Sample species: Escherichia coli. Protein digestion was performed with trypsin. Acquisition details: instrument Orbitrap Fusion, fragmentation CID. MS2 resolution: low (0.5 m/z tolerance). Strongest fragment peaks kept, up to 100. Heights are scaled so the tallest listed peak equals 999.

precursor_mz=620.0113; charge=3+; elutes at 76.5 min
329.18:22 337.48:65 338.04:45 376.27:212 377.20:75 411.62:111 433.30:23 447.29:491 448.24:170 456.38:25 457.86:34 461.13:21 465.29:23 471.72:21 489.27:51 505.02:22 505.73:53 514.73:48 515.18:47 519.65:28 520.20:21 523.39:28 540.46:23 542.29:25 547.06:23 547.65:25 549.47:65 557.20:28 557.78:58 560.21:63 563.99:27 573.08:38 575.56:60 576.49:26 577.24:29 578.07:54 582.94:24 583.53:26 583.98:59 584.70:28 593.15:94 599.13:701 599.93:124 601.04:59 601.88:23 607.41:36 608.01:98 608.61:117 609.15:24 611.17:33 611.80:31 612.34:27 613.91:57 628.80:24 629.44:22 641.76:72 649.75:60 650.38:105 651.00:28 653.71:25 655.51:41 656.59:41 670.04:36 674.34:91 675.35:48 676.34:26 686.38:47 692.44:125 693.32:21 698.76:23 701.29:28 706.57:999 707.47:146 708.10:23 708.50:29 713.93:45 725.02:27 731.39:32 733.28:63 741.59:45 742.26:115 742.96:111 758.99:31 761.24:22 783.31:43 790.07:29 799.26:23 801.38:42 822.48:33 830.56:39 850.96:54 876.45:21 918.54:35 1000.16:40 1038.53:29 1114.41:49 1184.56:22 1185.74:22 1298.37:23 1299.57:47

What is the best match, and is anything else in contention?
ISDEQLDQAIANIAK[TMT6plex]
Conf.: 0.99

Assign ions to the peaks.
{"y1": 376.27, "y1 iso1": 377.20, "y2": 447.29, "y2 iso1": 448.24, "b11(2+)": 593.15, "y4": 674.34, "y4 iso1": 675.35, "b6": 686.38, "b13(2+)": 706.57, "b14(2+)": 742.26, "b7": 801.38, "b11": 1184.56}

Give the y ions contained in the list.
y1, y2 and y4.

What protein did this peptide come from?
Chaperone SurA (surA, P0ABZ8), residues 91 to 105.

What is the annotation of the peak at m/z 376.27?
m/z 376.27 corresponds to y1, i.e. the last residue (K), charge 1+.